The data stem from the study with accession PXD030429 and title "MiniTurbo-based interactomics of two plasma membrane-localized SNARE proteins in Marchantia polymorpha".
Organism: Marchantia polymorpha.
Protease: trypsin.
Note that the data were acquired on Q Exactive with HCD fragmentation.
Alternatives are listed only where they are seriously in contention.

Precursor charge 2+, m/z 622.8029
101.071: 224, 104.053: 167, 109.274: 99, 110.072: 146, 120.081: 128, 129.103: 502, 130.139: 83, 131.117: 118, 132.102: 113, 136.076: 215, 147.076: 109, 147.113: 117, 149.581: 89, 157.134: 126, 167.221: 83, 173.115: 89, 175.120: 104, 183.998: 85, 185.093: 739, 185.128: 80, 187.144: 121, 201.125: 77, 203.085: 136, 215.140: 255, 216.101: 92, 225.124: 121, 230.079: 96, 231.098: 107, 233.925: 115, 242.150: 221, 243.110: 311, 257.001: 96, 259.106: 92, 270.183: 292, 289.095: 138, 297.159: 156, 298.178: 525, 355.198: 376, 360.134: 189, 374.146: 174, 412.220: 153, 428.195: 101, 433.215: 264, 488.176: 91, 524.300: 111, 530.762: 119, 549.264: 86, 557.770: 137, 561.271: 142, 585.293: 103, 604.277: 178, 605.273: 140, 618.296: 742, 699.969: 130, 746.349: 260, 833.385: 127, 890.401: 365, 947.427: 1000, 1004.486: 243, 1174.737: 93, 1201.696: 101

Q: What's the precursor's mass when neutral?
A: 1243.591 Da, i.e. (m/z − 1.00728) × 2.

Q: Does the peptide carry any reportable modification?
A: Yes, list acetylation on the N-terminus.

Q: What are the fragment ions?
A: imm(Q) = 101.071 | internal-AL-CO = 157.134 | y1 = 175.120 | b2 = 185.093 | internal-AL = 185.128 | internal-ALG = 242.150 | internal-QGG = 243.110 | internal-GSGG = 259.106 | a3 = 270.183 | b3 = 298.178 | b4 = 355.198 | b5 = 412.220 | y5 = 433.215 | y13(2+) = 530.762 | y14-NH3(2+) = 557.770 | y7 = 561.271 | y8 = 618.296 | y9 = 746.349 | y10 = 833.385 | y11 = 890.401 | y12 = 947.427

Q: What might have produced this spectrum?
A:
#1 (ac)-AALGGSQGGAGSGGR (confidence 99%)

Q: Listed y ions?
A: y1, y5, y7, y8, y9, y10, y11, y12 and y13.

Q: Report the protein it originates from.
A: SH3 domain-containing protein (AXG93_909s1190, A0A176VEG8), residues 2 to 16.

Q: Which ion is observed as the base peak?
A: The peak at m/z 947.427 is assigned to y12, which represents the last 12 residues (GGSQGGAGSGGR), charge 1+.